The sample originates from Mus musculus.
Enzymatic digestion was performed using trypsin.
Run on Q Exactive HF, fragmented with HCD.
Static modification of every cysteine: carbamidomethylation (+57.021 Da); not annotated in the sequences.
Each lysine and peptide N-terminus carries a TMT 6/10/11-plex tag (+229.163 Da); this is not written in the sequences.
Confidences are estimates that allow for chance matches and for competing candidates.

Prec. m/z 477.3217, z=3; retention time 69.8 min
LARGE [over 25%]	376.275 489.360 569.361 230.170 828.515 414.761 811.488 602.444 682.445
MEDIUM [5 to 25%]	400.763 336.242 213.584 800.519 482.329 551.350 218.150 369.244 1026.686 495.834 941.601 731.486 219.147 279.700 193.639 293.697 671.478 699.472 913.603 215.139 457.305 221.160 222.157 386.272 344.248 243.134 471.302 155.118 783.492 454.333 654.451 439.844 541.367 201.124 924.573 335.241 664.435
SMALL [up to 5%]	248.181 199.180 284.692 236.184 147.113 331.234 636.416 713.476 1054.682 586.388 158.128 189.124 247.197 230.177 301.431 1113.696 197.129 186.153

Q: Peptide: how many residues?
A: It has 8 residues.

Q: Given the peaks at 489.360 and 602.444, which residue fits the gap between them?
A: The match is leucine or isoleucine (L/I): gap 113.084, residue mass 113.084.

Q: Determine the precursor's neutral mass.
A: 1428.943 Da, the result of (m/z minus 1.00728) times 3.

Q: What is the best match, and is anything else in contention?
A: RLSLELLK, probability 99%

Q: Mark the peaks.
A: 376.275 y(1), 489.360 y(2), 602.444 y(3), 731.486 y(4), 386.272 b(1), 193.639 b(1)(2+), 586.388 b(3), 293.697 b(3)(2+), 699.472 b(4), 828.515 b(5), 414.761 b(5)(2+), 941.601 b(6), 471.302 b(6)(2+), 1054.682 b(7), 713.476 y(4)-18, 482.329 b(2)-17, 569.361 b(3)-17, 284.692 b(3)-18(2+), 682.445 b(4)-17, 811.488 b(5)-17, 924.573 b(6)-17, 671.478 a(4), 800.519 a(5), 913.603 a(6), 1026.686 a(7), 201.124 int LS, 215.139 int LE-28, 243.134 int LE, 230.170 intact tag